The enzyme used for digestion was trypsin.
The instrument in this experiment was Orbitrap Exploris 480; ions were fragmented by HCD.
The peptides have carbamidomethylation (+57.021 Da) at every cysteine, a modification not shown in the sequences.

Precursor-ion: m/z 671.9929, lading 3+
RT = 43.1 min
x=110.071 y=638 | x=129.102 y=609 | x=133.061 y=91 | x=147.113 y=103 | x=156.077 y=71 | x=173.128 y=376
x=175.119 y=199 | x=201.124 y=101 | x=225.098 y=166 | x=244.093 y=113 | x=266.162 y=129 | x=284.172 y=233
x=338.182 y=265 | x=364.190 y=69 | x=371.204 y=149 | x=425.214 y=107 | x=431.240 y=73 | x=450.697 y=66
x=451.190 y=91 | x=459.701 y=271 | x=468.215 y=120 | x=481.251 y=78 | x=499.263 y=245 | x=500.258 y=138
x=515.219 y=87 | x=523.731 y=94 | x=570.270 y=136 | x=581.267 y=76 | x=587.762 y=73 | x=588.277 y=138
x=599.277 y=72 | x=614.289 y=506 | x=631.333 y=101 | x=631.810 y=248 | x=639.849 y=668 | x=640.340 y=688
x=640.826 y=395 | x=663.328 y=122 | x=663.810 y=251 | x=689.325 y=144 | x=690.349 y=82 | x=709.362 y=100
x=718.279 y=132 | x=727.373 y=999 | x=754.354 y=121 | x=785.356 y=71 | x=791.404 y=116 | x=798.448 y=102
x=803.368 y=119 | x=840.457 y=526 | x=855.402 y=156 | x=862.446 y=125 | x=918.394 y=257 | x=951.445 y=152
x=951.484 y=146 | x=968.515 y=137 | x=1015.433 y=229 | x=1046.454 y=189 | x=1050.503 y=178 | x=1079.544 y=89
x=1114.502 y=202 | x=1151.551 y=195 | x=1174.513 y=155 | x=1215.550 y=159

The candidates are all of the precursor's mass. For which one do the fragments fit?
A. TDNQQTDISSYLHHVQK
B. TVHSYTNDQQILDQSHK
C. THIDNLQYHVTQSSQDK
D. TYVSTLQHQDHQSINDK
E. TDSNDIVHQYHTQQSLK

Answer: B

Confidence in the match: 99%
Peak annotations: 110.071 immonium H, 129.102 y1-H2O, 147.113 y1, 173.128 a2, 201.124 b2, 225.098 int. HS, 244.093 int. DQ, 266.162 y2-H2O, 284.172 y2, 338.182 b3, 364.190 y6++, 371.204 y3, 425.214 b4, 450.697 b8-H2O++, 451.190 b8-NH3++, 459.701 b8++, 481.251 y4-H2O, 499.263 y4, 515.219 b9-NH3++, 523.731 b9++, 570.270 b5-H2O, 587.762 b10++, 588.277 b5, 614.289 y5, 663.328 y11++, 689.325 b6, 709.362 y6-H2O, 727.373 y6, 785.356 b7-H2O, 803.368 b7, 840.457 y7, 918.394 b8, 951.484 y8-NH3, 968.515 y8, 1046.454 b9, 1079.544 y9-NH3, 1174.513 b10